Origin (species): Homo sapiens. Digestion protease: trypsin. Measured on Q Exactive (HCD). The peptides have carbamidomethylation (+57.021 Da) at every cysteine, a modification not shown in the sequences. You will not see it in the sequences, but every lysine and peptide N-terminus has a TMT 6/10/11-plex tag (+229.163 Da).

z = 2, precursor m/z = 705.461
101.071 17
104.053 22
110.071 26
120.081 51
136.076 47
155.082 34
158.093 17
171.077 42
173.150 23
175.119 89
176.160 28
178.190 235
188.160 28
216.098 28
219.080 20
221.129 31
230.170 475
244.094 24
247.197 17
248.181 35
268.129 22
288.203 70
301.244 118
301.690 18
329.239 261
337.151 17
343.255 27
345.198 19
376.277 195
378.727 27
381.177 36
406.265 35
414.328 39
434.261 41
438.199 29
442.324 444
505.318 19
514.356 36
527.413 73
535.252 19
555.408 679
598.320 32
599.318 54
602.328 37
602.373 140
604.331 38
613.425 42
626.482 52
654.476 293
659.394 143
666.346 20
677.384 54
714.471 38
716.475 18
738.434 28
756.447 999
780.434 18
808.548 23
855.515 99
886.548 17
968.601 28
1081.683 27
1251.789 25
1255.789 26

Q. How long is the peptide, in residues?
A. Its length is 9 residues.

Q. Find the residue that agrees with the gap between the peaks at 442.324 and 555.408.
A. Subtraction gives 113.084, which matches the residue mass of leucine or isoleucine (L/I) (113.084).

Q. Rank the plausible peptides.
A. VLLVPGPEK
ID confidence: firm, 99%

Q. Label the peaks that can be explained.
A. PG internal 155.082, cleaved tag 230.170, a(1)+ 301.244, b(1)+ 329.239, y(1)+ 376.277, y(5)++ 378.727, PGPE internal 381.177, a(2)+ 414.328, b(2)+ 442.324, y(2)+ 505.318, a(3)+ 527.413, b(3)+ 555.408, y(3)+ 602.373, a(4)+ 626.482, b(4)+ 654.476, y(4)+ 659.394, y(5)-H2O+ 738.434, y(5)+ 756.447, b(6)+ 808.548, y(6)+ 855.515, y(7)+ 968.601, y(8)+ 1081.683

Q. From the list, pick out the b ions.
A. b1, b2, b3, b4 and b6.

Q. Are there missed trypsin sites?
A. No missed cleavages.